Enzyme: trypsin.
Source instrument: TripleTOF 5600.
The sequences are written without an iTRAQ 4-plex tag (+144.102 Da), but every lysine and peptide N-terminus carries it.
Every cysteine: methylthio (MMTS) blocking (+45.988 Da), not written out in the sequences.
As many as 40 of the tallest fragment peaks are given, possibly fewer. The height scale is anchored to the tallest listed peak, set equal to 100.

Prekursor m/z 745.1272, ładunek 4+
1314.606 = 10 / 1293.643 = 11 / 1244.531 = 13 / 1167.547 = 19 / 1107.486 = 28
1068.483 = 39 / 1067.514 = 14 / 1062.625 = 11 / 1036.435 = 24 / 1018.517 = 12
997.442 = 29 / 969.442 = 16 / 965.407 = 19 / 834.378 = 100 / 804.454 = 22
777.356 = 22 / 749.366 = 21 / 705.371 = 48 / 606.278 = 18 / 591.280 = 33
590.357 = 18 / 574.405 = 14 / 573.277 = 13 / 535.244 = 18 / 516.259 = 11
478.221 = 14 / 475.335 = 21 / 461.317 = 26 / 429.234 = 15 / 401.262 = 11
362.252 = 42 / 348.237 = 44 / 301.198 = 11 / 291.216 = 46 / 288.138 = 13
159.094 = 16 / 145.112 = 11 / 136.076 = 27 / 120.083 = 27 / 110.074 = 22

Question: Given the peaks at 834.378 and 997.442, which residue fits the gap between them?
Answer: The match is tyrosine (Y): gap 163.064, residue mass 163.063.

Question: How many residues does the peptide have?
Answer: Length: 27 residues.

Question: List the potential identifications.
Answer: {"SASGSGWGYAVFGTVISGMDVVDDIAK": "99%"}

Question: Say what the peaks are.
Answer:
b8: 834.38
y1: 291.22
y2: 362.25
b10: 1068.48
b6: 591.28
b9: 997.44
immonium Y: 136.08
immonium F: 120.08
y6: 804.45
b7: 777.36
y3: 475.34
a7: 749.37
b11: 1167.55
y4: 590.36
a9: 969.44
immonium W: 159.09
b6-H2O: 573.28
b5-H2O: 516.26
y11: 1293.64
b12: 1314.61